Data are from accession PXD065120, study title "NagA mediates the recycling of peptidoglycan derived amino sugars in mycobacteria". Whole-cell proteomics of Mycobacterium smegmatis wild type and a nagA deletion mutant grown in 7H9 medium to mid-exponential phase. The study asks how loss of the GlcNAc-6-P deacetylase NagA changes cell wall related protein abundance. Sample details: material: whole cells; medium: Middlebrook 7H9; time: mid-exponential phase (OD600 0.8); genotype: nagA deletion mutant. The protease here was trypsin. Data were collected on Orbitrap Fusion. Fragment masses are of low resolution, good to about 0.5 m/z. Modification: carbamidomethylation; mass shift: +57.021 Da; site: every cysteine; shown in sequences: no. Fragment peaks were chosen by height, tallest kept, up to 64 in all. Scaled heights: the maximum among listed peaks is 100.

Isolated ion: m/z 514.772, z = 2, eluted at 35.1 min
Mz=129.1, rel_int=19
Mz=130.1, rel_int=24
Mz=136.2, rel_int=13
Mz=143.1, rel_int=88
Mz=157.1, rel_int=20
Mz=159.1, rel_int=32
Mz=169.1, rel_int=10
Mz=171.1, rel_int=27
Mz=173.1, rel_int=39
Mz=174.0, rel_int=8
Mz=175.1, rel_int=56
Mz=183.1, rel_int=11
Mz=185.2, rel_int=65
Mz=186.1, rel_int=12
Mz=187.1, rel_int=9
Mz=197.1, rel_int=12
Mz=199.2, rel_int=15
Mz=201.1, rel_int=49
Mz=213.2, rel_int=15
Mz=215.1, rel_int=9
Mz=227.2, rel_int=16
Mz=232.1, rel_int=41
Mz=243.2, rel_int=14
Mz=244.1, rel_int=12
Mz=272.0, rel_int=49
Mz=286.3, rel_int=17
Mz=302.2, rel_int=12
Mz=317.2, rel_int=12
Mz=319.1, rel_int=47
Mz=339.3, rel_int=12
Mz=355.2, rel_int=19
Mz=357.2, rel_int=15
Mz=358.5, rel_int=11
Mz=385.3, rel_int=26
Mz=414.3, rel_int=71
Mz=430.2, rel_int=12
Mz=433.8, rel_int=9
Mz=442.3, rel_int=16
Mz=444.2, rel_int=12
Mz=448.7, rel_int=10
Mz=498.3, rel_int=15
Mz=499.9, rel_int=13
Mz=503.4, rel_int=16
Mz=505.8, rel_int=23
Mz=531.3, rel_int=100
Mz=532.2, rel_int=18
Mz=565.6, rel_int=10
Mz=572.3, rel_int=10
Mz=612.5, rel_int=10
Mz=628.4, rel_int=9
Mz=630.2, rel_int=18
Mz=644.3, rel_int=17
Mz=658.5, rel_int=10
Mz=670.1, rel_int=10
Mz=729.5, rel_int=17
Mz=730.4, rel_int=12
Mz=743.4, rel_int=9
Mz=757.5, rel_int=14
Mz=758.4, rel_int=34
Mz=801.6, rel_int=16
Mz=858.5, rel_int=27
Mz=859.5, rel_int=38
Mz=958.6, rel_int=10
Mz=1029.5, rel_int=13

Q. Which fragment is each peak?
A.
| m/z | ion |
|---|---|
| 143.1 | b2 |
| 157.1 | y1-H2O |
| 175.1 | y1 |
| 272.0 | b3 |
| 302.2 | y3-NH3 |
| 319.1 | y3 |
| 357.2 | a4 |
| 385.3 | b4 |
| 498.3 | b5 |
| 505.8 | prec-H2O 2+ |
| 531.3 | y5 |
| 532.2 | y5 13C |
| 644.3 | y6 |
| 757.5 | y7 |

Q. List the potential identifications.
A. {"AAELIPDGSR": "99%"}

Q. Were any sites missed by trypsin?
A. Missed cleavages: none.

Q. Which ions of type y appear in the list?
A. y1, y3, y5, y6 and y7.

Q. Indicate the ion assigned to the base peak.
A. The signal at m/z 531.3 is annotated y5: the last 5 residues (PDGSR), charge 1+.

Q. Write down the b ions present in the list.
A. b2, b3, b4 and b5.